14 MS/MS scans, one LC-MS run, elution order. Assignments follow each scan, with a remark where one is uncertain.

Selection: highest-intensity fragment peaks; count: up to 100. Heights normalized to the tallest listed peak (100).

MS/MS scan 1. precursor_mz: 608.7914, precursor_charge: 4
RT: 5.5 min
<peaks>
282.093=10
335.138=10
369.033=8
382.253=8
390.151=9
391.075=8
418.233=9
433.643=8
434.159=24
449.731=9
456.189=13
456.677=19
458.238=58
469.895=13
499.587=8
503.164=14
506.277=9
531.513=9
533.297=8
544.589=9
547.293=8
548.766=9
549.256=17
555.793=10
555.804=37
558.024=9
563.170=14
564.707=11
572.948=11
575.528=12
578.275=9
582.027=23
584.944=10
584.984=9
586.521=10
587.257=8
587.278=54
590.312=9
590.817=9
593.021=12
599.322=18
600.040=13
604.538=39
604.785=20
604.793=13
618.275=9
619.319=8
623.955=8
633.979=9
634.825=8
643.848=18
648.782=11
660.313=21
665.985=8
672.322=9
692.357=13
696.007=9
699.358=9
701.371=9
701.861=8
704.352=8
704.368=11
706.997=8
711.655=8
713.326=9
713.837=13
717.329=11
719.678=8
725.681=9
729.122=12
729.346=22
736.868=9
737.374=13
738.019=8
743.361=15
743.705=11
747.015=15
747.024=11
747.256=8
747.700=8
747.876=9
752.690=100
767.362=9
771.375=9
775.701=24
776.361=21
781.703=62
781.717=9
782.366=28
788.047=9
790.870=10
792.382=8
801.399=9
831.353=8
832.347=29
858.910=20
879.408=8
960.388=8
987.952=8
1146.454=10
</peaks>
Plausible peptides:
* RTAEEEDEADPKRQKTENGASA - good
Backbone bonds with an ion: 9 of 21
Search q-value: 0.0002
Neutral mass: 2431.136 Da
Labelled peaks:
b4 458.238
int. EEED 503.164
y16^3 572.948
b5 587.278
p-NH3^4 604.538
p-NH3^4 isotope 604.785
p-NH3^4 isotope 604.793
y12^2 643.848
y13-H2O^2 692.357
y13^2 701.371
y14^2 736.868
y14^2 isotope 737.374
b20^3 752.690
b21^3 781.703
y15-H2O^2 792.382
y15^2 801.399
b7 831.353
y16^2 858.910
b8 960.388
y18^2 987.952
b10 1146.454

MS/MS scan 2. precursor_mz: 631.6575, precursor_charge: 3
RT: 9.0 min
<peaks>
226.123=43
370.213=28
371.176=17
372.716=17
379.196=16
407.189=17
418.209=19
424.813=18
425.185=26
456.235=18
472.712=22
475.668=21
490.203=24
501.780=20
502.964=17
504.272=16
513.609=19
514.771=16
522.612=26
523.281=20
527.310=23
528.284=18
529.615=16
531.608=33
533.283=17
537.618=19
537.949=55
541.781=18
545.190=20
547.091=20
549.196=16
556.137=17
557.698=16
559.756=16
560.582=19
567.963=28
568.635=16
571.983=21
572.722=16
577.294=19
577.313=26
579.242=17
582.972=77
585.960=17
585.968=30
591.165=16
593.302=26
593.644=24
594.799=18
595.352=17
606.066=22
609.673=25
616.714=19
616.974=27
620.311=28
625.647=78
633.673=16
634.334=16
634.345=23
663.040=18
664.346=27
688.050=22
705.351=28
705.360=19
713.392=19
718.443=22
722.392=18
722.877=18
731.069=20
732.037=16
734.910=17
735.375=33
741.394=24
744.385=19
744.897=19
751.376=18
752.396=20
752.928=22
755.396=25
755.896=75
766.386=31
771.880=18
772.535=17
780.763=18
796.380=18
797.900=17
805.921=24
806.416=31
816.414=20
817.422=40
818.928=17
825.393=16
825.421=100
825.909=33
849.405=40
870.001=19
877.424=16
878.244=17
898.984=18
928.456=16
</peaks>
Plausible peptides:
* DKYNAEKPKNAIHTYT - good
Backbone bonds with an ion: 6 of 15
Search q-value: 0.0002
Neutral mass: 1891.951 Da
Labelled peaks:
b2-H2O 226.123
a3 379.196
b3 407.189
b10^2 594.799
p-H2O^3 625.647
y6 705.360
y13-NH3^2 735.375
b13^2 755.396
b14^2 805.921
b14^2 isotope 806.416
y14-H2O^2 816.414
y14^2 825.421
b7 849.405
b8-H2O 928.456

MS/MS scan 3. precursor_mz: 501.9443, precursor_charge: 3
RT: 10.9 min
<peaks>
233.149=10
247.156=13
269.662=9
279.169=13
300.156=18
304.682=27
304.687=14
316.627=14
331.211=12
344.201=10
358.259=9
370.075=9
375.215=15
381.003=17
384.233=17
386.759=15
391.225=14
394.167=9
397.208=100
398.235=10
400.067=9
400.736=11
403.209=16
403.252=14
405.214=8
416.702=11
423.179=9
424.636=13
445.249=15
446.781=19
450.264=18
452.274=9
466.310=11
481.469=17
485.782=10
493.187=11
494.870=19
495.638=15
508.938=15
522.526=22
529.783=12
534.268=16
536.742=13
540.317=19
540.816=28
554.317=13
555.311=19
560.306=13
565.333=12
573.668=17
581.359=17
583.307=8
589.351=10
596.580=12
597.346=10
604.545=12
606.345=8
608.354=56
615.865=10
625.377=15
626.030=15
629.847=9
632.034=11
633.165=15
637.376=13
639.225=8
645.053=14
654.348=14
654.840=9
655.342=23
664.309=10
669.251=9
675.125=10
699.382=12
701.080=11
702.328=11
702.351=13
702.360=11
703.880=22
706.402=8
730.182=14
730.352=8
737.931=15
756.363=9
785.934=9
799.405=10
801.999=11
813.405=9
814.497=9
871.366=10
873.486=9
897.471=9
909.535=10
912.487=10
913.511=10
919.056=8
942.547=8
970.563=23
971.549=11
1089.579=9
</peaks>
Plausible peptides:
* PVSRPAPPPAHPPPS - firm
Backbone bonds with an ion: 9 of 14
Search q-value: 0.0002
Neutral mass: 1502.811 Da
Labelled peaks:
y3 300.156
b6^2 304.682
b7-H2O^2 344.201
y4 397.208
int. PPAH 403.209
b9^2 450.264
b10^2 485.782
y5 534.268
b11^2 554.317
b6 608.354
y13^2 654.348
y7 702.360
y14^2 703.880
y8 799.405
b10 970.563
b11-H2O 1089.579

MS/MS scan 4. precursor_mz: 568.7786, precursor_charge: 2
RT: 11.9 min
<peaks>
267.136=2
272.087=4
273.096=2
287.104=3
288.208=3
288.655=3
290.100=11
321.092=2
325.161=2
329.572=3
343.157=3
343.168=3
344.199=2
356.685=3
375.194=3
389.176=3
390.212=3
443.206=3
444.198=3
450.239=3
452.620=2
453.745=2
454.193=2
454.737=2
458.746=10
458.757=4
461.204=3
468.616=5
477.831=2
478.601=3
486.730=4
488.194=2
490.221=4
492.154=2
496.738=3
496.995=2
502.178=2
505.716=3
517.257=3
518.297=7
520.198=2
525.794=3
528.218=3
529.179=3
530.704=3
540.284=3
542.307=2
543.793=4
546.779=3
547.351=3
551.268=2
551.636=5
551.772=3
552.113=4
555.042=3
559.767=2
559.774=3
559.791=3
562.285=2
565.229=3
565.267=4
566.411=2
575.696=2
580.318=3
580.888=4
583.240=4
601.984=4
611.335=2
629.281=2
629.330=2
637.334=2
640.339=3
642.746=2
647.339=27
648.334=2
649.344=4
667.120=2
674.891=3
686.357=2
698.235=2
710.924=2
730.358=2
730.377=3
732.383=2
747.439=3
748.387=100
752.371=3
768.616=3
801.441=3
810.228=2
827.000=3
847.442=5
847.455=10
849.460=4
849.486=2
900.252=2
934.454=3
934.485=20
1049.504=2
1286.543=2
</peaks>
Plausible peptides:
* SDSVTEETLR - firm
Backbone bonds with an ion: 7 of 9
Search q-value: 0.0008
Neutral mass: 1135.543 Da
Labelled peaks:
b3-H2O 272.087
y2 288.208
b3 290.100
y8-H2O^2 458.746
b5 490.221
y4 518.297
p-H2O^2 559.767
y5-H2O 629.330
y5 647.339
y6-H2O 730.377
y6 748.387
y7 847.455
y8 934.485
y9 1049.504

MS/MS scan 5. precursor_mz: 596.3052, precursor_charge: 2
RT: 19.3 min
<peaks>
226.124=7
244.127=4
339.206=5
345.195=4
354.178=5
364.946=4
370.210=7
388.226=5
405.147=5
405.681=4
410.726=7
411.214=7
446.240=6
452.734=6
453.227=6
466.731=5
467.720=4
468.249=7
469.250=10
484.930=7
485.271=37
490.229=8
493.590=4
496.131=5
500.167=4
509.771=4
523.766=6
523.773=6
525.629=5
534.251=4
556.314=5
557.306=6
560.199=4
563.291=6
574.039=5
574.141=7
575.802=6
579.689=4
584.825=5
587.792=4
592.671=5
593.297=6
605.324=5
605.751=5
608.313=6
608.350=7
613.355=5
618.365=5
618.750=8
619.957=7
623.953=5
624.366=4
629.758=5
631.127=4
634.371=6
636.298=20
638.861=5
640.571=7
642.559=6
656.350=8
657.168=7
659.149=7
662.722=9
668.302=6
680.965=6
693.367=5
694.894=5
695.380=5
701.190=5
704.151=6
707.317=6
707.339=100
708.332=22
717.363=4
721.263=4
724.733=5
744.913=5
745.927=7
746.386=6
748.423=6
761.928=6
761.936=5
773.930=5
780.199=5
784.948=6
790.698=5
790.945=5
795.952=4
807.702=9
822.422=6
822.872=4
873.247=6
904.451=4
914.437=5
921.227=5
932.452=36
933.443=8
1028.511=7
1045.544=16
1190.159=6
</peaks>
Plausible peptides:
* SGKTDFAPQLQ - firm
Backbone bonds with an ion: 5 of 10
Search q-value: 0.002
Neutral mass: 1190.596 Da
Labelled peaks:
int. PQL 339.206
b7^2 354.178
y3-H2O 370.210
y3 388.226
b9^2 466.731
y4-NH3 468.249
y4 485.271
y5 556.314
p-NH3^2 587.792
a6 608.313
b6 636.298
b7 707.339
b9-H2O 914.437
b9 932.452
b10-NH3 1028.511
b10 1045.544

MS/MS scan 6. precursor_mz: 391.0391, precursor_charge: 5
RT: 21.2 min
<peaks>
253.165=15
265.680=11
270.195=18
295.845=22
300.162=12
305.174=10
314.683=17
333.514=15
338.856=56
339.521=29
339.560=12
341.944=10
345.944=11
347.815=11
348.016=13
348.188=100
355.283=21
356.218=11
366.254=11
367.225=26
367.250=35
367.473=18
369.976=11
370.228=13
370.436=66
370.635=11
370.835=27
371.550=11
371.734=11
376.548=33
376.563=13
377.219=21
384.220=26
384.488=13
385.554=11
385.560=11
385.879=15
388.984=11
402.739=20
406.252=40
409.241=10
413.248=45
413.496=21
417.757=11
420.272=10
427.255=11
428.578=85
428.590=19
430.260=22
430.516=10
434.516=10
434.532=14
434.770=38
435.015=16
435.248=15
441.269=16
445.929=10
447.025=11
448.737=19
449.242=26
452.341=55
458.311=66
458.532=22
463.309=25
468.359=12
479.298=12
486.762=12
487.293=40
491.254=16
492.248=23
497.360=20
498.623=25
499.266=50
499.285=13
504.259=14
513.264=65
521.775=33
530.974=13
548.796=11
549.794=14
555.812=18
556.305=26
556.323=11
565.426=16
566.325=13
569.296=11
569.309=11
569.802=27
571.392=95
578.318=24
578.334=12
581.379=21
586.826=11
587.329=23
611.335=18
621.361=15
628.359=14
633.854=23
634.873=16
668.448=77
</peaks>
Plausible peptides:
* RRTVDREELKPIRLLG - good
Backbone bonds with an ion: 7 of 15
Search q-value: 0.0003
Neutral mass: 1950.159 Da
Labelled peaks:
b7^3 305.174
b5^2 314.683
b8^3 348.188
int. PIR 367.250
b6-NH3^2 384.220
b9^3 385.879
b10^3 428.578
b7-NH3^2 448.737
y4 458.311
b12^3 498.623
b8-NH3^2 513.264
b8^2 521.775
b9-H2O^2 569.309
b9-NH3^2 569.802
y5 571.392
b9^2 578.318
b5-NH3 611.335
b5 628.359
b10-NH3^2 633.854
y6 668.448

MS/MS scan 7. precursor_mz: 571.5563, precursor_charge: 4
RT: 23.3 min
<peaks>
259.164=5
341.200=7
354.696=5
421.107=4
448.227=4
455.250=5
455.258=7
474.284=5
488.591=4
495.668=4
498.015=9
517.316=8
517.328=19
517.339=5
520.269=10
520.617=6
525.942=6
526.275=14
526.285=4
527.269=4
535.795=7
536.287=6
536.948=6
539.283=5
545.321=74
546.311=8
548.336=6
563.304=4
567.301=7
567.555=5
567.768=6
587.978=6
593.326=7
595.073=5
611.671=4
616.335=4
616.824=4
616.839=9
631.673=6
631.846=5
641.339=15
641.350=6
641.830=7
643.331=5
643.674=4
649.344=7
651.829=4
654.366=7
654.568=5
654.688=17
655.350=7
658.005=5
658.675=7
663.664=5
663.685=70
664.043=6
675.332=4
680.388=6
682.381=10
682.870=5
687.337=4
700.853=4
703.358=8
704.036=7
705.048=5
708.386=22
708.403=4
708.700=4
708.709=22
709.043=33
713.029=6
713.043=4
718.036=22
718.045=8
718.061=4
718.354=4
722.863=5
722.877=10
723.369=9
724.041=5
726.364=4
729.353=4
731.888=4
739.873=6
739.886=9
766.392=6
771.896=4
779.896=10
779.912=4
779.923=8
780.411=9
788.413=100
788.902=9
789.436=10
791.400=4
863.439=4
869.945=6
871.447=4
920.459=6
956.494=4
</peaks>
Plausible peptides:
* GRLFAYPDTHRHRLGPNYL - firm
Backbone bonds with an ion: 9 of 18
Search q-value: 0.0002
Neutral mass: 2282.196 Da
Labelled peaks:
b6^2 354.696
y11^3 455.250
b4 474.284
a5 517.328
y13^3 525.942
b5 545.321
p-NH3^4 567.301
p-NH3^4 isotope 567.555
y10^2 631.846
b17^3 663.685
a6 680.388
b6 708.386
b18^3 718.036
b12^2 726.364
y12^2 739.886
y13-NH3^2 779.896
y13^2 788.413
y14^2 869.945
b8 920.459

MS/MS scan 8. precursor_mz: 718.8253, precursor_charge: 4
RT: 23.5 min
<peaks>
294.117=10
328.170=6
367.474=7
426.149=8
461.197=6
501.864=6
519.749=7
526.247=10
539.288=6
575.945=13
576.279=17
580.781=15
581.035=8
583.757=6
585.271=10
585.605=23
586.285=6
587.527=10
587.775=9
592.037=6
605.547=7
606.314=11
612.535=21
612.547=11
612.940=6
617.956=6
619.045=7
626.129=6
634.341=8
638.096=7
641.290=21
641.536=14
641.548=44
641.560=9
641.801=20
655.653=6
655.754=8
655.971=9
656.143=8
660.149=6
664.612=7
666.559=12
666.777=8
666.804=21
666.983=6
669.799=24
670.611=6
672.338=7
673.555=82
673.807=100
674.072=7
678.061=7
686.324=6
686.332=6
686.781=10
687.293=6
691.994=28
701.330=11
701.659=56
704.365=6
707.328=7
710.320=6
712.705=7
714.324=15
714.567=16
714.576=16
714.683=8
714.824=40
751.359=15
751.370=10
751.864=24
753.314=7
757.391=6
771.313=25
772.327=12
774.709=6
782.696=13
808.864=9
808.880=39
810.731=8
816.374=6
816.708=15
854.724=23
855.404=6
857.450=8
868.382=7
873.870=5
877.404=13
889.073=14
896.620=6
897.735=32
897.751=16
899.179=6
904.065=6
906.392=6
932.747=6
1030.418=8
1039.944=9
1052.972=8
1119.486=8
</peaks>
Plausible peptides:
* RNLRYNTASYFDDHPNHPFTDEY - good
Backbone bonds with an ion: 8 of 22
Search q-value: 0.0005
Neutral mass: 2871.272 Da
Labelled peaks:
y3 426.149
b14^3 585.271
b17^3 701.330
p-H2O^4 714.324
p-NH3^4 714.567
p-H2O^4 isotope 714.576
p-H2O^4 2nd isotope 714.824
b12^2 751.359
b12^2 isotope 751.864
y6-H2O 753.314
y6 771.313
b19^3 782.696
b13^2 808.880
b20^3 816.374
b20^3 isotope 816.708
b21^3 854.724
b14^2 877.404
b22^3 897.735
y9 1119.486

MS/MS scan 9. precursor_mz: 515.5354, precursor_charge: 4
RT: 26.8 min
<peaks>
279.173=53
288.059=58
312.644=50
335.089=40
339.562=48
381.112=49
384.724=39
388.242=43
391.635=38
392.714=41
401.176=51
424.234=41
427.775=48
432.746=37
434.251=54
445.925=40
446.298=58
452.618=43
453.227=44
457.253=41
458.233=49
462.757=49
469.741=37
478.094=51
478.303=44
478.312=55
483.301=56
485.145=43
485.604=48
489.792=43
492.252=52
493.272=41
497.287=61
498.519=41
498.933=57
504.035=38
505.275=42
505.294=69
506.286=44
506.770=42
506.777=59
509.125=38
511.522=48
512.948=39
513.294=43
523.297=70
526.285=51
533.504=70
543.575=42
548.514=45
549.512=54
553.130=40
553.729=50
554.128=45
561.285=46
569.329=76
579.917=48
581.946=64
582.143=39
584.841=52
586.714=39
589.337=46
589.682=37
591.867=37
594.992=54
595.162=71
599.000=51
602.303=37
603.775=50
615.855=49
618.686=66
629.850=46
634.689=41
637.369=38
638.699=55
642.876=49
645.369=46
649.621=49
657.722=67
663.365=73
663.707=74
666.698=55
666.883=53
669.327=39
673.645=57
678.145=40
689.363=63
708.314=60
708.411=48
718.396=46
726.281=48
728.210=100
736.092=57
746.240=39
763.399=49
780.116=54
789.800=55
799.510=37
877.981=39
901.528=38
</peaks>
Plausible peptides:
* ASVKHPYEVAIKEEAKLF - fair
Neutral mass: 2058.112 Da
Labelled peaks:
y2 279.173
y7-NH3^2 424.234
y7^2 432.746
y4 478.303
b5-H2O 505.294
y13^3 512.948
b5 523.297
y5-H2O 589.337
y11-H2O^2 629.850
y17^3 663.365

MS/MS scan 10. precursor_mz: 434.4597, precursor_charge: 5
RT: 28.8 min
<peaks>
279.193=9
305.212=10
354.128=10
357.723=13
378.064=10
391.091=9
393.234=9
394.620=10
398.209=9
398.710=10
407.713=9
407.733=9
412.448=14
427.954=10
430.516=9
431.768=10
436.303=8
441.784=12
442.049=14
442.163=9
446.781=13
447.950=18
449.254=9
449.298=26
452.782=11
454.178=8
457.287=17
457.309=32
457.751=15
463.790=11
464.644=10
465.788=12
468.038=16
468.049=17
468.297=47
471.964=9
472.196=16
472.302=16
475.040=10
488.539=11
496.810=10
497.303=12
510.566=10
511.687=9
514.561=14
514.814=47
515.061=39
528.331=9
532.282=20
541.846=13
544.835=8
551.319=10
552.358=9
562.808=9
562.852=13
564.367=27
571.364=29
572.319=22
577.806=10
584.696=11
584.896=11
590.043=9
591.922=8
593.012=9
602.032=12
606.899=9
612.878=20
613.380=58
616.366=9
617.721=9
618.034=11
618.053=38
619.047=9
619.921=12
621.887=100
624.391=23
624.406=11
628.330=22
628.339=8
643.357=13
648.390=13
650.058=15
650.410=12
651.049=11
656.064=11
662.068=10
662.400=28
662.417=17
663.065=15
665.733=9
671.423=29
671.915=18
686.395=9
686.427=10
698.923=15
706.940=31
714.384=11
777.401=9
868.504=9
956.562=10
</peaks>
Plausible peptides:
* (ac)-AADTRAKAVTLDLRRRLLS - good
Backbone bonds with an ion: 7 of 18
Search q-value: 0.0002
Neutral mass: 2167.262 Da
Labelled peaks:
y7^3 305.212
y11^3 447.950
y7^2 457.309
y9-NH3^2 562.852
y9^2 571.364
y15^3 590.043
y10-H2O^2 612.878
y10-NH3^2 613.380
y10^2 621.887
b12^2 628.339
y17^3 662.068
y11-H2O^2 662.417
y11^2 671.423
y12^2 706.940

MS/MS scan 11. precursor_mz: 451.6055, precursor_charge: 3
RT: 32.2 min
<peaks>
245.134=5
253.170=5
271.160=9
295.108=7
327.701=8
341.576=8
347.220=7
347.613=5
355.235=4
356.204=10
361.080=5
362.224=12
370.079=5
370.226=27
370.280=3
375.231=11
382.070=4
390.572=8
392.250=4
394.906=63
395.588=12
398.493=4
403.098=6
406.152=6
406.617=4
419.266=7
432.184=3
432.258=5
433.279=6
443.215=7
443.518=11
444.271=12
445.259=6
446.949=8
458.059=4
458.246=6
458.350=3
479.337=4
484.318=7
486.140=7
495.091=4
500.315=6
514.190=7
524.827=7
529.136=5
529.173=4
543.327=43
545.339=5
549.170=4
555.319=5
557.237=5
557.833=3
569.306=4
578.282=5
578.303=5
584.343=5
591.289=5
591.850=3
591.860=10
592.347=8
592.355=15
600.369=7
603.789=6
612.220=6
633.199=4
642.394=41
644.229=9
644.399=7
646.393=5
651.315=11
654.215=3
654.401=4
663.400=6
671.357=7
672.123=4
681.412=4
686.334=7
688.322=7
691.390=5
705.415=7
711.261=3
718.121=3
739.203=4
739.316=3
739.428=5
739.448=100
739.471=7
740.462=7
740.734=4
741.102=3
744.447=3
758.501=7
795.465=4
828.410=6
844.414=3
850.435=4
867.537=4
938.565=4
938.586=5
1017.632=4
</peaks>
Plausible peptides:
* GIPFAKPPLGSLR - firm
Backbone bonds with an ion: 9 of 12
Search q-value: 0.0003
Neutral mass: 1351.795 Da
Labelled peaks:
y7^2 370.226
y3 375.231
y11^3 394.906
y4 432.258
y10^2 543.327
y5 545.339
y11^2 591.850
y6 642.394
y7 739.448
y8 867.537
y9 938.586

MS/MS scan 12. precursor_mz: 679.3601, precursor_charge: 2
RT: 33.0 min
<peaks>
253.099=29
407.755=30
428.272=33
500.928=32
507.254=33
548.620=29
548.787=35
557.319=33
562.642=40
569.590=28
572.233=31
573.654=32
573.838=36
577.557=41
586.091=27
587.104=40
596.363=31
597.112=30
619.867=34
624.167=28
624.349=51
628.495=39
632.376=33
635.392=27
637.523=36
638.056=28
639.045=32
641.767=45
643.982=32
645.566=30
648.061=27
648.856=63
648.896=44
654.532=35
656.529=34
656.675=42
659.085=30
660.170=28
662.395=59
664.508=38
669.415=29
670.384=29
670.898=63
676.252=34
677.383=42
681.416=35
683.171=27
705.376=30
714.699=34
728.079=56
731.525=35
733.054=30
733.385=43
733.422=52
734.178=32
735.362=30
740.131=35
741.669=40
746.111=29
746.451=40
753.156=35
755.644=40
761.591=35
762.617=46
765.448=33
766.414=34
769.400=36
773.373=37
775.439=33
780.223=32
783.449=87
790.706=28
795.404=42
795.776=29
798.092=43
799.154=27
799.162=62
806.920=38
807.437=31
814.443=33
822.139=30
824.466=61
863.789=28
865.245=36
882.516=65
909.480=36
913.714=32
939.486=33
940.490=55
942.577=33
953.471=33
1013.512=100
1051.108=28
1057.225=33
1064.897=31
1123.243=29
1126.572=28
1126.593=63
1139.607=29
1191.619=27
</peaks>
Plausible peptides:
* FASLDVTHAALVN - good
Backbone bonds with an ion: 6 of 12
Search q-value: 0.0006
Neutral mass: 1356.706 Da
Labelled peaks:
b10^2 507.254
y6 624.349
y8-NH3 807.437
y8 824.466
y9 939.486
b10 1013.512
b11 1126.593
y11 1139.607

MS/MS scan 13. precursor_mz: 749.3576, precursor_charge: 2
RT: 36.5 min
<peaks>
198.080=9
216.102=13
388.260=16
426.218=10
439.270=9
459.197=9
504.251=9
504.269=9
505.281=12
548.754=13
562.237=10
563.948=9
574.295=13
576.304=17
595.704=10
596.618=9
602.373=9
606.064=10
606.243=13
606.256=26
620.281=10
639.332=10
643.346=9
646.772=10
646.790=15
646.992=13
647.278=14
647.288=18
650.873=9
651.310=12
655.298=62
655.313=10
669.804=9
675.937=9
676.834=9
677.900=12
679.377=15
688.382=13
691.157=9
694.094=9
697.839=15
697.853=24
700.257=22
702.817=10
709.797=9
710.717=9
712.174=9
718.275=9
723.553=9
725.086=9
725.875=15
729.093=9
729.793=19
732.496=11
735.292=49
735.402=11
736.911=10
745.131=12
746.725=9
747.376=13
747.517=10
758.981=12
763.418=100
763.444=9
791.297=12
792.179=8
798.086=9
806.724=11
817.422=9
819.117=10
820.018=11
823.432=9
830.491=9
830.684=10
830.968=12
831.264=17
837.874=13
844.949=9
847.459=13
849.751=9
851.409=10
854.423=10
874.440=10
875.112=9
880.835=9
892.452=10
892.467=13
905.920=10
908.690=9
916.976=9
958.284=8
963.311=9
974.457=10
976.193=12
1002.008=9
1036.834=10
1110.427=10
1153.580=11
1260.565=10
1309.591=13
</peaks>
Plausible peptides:
* SQENFEPFMKAIG - firm
Backbone bonds with an ion: 6 of 12
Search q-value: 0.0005
Neutral mass: 1496.701 Da
Labelled peaks:
b2 216.102
y4 388.260
int. PFMK 504.269
b5 606.256
b11-NH3^2 646.790
b11-NH3^2 isotope 647.288
b11^2 655.298
b6-NH3 718.275
b6 735.292
y7 763.418
y8-H2O 874.440
y8 892.467
y10 1153.580
b11 1309.591

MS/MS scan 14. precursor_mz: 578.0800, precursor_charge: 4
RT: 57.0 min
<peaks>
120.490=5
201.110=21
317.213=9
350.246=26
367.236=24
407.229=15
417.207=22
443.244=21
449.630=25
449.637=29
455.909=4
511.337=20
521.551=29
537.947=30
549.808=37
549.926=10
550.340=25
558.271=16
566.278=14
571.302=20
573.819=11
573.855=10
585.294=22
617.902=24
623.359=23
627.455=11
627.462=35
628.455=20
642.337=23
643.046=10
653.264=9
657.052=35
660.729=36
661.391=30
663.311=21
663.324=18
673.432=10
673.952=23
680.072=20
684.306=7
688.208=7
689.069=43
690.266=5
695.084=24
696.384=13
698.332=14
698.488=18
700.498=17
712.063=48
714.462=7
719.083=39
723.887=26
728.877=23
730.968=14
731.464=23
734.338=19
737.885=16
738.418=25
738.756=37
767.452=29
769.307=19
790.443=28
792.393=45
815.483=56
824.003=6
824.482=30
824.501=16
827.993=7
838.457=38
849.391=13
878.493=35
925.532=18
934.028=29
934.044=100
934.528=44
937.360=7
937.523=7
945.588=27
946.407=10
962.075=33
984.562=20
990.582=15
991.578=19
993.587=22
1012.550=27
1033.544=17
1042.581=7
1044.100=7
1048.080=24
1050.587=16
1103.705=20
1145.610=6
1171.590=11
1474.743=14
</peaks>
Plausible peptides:
* PMTLGYWDIRGLAHAIRLLL - good
Backbone bonds with an ion: 8 of 19
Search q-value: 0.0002
Neutral mass: 2308.291 Da
Labelled peaks:
b14^3 537.947
int. WDIR 571.302
p-NH3^4 573.819
y5 627.455
y17^3 660.729
b6 663.311
y12^2 673.432
y6 698.488
b13-H2O^2 728.877
y13^2 730.968
y13^2 isotope 731.464
b13^2 737.885
y14-NH3^2 815.483
y14^2 824.003
b7 849.391
y16-NH3^2 925.532
y16^2 934.044
b8-H2O 946.407
y17^2 990.582
b13 1474.743

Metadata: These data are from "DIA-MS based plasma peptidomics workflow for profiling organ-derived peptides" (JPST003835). Sample species: Mus musculus. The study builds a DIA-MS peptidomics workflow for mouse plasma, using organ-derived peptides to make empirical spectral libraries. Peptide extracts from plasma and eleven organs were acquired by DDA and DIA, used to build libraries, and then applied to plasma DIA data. Sample conditions: material: liver; extract: endogenous peptide extract. These peptides were analyzed without prior protease digestion. Recorded on timsTOF HT.